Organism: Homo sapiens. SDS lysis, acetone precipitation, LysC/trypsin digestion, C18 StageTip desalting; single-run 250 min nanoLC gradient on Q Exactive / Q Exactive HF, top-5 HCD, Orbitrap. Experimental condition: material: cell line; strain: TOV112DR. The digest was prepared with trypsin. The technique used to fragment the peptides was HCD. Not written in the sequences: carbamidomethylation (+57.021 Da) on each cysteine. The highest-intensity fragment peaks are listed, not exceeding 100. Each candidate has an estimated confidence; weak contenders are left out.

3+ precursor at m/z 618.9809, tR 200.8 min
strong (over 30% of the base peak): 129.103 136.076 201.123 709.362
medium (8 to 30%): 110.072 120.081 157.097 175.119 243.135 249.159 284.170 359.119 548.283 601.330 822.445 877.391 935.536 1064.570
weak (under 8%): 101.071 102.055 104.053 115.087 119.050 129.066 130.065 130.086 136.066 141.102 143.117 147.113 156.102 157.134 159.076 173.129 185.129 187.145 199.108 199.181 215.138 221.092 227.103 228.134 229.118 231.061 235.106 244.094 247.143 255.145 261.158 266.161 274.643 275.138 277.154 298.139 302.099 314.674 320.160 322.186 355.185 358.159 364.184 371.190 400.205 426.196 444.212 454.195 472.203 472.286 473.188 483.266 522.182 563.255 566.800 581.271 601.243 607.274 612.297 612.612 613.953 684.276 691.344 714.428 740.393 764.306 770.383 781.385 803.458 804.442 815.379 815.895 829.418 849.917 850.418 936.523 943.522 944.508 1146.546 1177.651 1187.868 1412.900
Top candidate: [Carbamyl]-IYGADDIELLPEAQHK (near certain, 99%)
Modified residues: carbamylation on the N-terminus
Chemical formula: C82H127N21O28
Explained intensity: 68%
Bonds covered: 11 of 15
Protein's organism: Homo sapiens
Observed mass: 1853.921 Da
Peak identities: imm. Q at 101.071 | imm. E at 102.055 | imm. H at 110.072 | internal GA at 129.066 | a1+ at 129.103 | y1-NH3+ at 130.086 | imm. Y at 136.076 | y1+ at 147.113 | b1+ at 157.097 | internal PE-CO at 199.108 | internal DI-CO at 201.123 | internal IE-CO at 215.138 | internal YG at 221.092 | internal PE at 227.103 | internal DI at 229.118 | internal DD at 231.061 | internal IE at 243.135 | internal GAD at 244.094 | y2-H2O+ at 266.161 | y2+ at 284.170 | y5-NH3++ at 298.139 | internal ADD at 302.099 | b2+ at 320.160 | y6++ at 355.185 | internal DIE at 358.159 | internal GADD at 359.119 | internal PEAQ at 426.196 | internal DDIE at 473.188 | y4+ at 483.266 | b5+ at 563.255 | y6-H2O+ at 691.344 | y6+ at 709.362 | y7-H2O+ at 804.442 | y7+ at 822.445 | y15++ at 849.917 | y8+ at 935.536 | y9+ at 1064.570 | b10+ at 1146.546 | y10+ at 1177.651